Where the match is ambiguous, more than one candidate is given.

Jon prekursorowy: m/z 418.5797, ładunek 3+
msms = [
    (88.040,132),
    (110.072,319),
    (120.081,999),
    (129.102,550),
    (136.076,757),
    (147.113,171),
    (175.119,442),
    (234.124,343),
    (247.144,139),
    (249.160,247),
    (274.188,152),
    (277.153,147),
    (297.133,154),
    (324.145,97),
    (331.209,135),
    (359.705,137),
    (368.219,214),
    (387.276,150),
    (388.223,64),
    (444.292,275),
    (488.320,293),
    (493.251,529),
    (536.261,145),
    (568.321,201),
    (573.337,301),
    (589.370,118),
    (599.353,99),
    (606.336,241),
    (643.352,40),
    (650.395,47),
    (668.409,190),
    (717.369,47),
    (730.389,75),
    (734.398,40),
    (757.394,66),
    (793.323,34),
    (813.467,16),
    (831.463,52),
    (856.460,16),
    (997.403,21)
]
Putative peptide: KYLYPTTLVR
Assignment confidence: high
Elemental formula: C60H96N14O15
Mass error: -0.5 ppm
Bonds covered: 6 of 9
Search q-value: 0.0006
From protein: Kinesin-like protein KIF11 (Kif11, Q6P9P6)
Taxon: Mus musculus
Neutral mass: 1252.717 Da
Order not fixed by the main ion series: K1-Y4
Marked peaks: y1 at 175.119, y2 at 274.188, y3 at 387.276, y4 at 488.320, y5 at 589.370, b4 at 568.321, y6-H2O at 668.409, y7-H2O at 831.463, b3-NH3 at 388.223, imm. Y at 136.076

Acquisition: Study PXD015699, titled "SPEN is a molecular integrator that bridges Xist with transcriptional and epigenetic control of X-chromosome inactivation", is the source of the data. Derived from Mus musculus. Conditions of this sample: material: nuclear extract; extract: GFP-trap immunoprecipitate. Proteins were cut into peptides with trypsin. Spectra were recorded on Q Exactive HF-X using HCD fragmentation.